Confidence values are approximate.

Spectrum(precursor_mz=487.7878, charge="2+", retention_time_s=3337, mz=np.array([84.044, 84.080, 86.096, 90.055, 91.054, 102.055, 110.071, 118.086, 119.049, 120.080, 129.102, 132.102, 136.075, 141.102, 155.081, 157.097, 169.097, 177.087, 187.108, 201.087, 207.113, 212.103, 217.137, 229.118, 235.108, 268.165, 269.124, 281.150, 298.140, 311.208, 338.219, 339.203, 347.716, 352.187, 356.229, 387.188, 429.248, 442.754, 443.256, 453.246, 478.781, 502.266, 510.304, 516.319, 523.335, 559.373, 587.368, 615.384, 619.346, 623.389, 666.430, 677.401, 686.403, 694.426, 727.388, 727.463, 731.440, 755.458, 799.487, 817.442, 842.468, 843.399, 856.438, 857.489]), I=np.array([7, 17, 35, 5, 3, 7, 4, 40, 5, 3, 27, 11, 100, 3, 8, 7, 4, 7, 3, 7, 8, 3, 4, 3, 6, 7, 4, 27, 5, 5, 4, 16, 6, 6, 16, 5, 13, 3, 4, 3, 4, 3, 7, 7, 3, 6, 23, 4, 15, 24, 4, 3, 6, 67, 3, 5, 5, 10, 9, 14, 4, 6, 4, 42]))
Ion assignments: 84.080 [imm K-NH3]; 86.096 [imm L/I]; 118.086 [y1]; 136.075 [imm Y]; 155.081 [internal PG]; 207.113 [internal AY-CO]; 212.103 [internal NP]; 235.108 [internal AY]; 268.165 [internal PGI]; 269.124 [internal NPG]; 281.150 [y2]; 338.219 [b3-H2O]; 339.203 [b3-NH3]; 347.716 [b7²⁺]; 352.187 [y3]; 356.229 [b3]; 429.248 [b8²⁺]; 478.781 [precursor-H2O²⁺]; 502.266 [internal PGIAY]; 510.304 [b5]; 619.346 [y6]; 623.389 [b6]; 666.430 [a7]; 677.401 [b7-NH3]; 694.426 [b7]; 857.489 [b8]
Ranking: {"KLNPGIAYV": "high, 99%"}
Chemical formula: C46H75N11O12; Calculated mass: 973.5597 Da; Mass error: +1.4 ppm; Matched intensity: 66%; Backbone bonds with an ion: 5 of 8; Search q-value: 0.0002; Source protein: TBC1 domain family member 13 (TBC1D13, Q9NVG8); Position in protein: 220-228; Order taken from the database: K1-N3, P4-G5

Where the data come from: Sampled organism(s): Homo sapiens. The sample: run type: fraction series; strain: SK-N-MC expressing HLA-A*02:01; material: cells; health: Ewing sarcoma; treatment: interferon gamma; dose: 100 IU/mL; time: 24 h; extract: HLA class I peptides (bb7.2 immunoprecipitation); fraction: 9. The peptides were not produced by a protease digestion step. Instrument: Orbitrap Fusion (fragmentation by HCD).